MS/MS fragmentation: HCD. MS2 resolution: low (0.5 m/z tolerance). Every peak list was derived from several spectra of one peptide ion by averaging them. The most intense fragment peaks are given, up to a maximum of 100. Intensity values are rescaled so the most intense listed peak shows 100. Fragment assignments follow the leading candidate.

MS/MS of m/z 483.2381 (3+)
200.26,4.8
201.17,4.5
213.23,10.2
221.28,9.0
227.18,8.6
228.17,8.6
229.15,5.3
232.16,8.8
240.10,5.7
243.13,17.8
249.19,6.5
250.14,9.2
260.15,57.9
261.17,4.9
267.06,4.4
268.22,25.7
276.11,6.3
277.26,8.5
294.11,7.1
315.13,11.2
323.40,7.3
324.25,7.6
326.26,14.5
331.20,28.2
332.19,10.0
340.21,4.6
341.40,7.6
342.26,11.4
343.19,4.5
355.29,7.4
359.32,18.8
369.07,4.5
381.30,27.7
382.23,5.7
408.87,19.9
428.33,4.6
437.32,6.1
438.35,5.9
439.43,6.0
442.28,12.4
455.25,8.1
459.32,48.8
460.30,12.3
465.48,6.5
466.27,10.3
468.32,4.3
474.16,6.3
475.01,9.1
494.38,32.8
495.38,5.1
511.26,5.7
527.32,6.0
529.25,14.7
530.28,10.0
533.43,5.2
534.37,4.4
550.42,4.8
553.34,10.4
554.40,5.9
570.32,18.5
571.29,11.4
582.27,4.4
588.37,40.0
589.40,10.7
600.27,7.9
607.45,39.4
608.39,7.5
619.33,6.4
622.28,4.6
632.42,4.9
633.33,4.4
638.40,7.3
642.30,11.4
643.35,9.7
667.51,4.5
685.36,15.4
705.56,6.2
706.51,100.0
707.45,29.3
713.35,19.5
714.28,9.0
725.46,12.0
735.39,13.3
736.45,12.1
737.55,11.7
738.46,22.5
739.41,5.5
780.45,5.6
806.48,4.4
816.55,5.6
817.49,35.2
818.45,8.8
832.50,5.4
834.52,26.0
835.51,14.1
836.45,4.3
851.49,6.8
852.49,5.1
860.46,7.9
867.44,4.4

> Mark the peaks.
331.20 = y(3)+ +GVR, 459.32 = y(4)+ +Q, 588.37 = y(5)+ +E, 735.39 = y(6)+ +F, 806.48 = y(7)+ +A, 619.33 = y(11)++, 268.22 = b(3)+ +LPG, 428.33 = b(4)+ +C(+57.02), 527.32 = b(5)+ +V, 642.30 = b(6)+ +D, 713.35 = b(7)+ +A, 860.46 = b(8)+ +F, 442.28 = y(4)-NH3+, 570.32 = y(5)-H2O+, 250.14 = b(3)-H2O+, 460.30 = y(4)+ M+1, 589.40 = y(5)+ M+1, 714.28 = b(7)+ M+1

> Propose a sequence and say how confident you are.
LPGC(+57.02)VDAFEQGVR
Chance of being right: 99%

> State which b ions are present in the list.
b3, b4, b5, b6, b7 and b8.

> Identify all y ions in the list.
y3, y4, y5, y6, y7 and y11.

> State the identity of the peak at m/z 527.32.
That's b(5)+ at m/z 527.32, in other words the first 5 residues (LPGCV), charge 1+.